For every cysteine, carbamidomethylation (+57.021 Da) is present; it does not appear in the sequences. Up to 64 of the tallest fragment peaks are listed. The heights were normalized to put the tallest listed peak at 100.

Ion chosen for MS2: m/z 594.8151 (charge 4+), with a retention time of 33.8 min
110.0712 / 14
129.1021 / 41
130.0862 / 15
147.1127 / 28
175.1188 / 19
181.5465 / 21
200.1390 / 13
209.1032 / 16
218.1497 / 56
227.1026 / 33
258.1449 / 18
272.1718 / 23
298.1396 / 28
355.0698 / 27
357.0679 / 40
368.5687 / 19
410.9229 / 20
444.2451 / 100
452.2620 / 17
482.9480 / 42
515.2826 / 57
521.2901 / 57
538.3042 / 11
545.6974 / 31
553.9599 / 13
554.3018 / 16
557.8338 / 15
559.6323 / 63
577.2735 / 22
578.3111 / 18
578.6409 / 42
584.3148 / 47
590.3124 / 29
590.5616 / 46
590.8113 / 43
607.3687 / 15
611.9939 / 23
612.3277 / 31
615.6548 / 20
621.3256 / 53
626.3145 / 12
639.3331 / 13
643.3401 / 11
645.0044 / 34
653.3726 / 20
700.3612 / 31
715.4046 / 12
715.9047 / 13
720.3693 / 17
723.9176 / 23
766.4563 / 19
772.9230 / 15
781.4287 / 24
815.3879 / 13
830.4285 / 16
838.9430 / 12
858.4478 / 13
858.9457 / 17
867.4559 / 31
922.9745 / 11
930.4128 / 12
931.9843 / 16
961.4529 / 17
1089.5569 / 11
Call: QRRPLRPQVVTDDDGQAPEAK (confidence 90%)
PTMs: none; Calculated monoisotopic mass: 2375.2306 Da; Error: +0.3 ppm; Bond coverage: 9 of 20; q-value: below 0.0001; From protein: Adipocyte plasma membrane-associated protein (APMAP, Q9HDC9); Species: Homo sapiens; Stretches of unproven order: Q1-V10, T11-D12, P18-E19
Peak identities: y4 = 444.2451; b14+++ = 559.6323; b13+++ = 521.2901; y5 = 515.2826; y2 = 218.1497; b16+++ = 621.3256; precursor-NH3++++ = 590.5616; precursor-NH3++++ iso1 = 590.8113; b12+++ = 482.9480; b15+++ = 578.6409; y1-H2O = 129.1021; b17+++ = 645.0044; int(PE) = 227.1026; y7 = 700.3612; b15++ = 867.4559; precursor-H2O++++ = 590.3124; int(APE) = 298.1396; y1 = 147.1127; b13++ = 781.4287; b12++ = 723.9176; b10+++ = 410.9229; y5++ = 258.1449; b15-NH3++ = 858.9457; b19+++ = 720.3693; b14-NH3++ = 830.4285; b10-NH3++ = 607.3687; b13-NH3++ = 772.9230; y1-NH3 = 130.0862; b9-NH3++ = 557.8338; b12-NH3++ iso1 = 715.9047; y2-H2O = 200.1390; b15-H2O++ = 858.4478; y8 = 815.3879; y9 = 930.4128; b14++ = 838.9430; b12-NH3++ = 715.4046; y6-NH3 = 626.3145; b16-NH3++ = 922.9745; y6 = 643.3401

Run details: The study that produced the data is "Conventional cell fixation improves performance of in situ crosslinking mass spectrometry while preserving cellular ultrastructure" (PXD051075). The study's record names Escherichia coli and Homo sapiens. Sample conditions: strain: A549; material: cells; treatment: no fixation; dose: 1 mM labeling reagent; time: 30 min labeling; medium: Ham's F-12K with 10% FBS. Proteins were digested with trypsin. Spectra were acquired by HCD fragmentation; the instrument was Orbitrap Eclipse.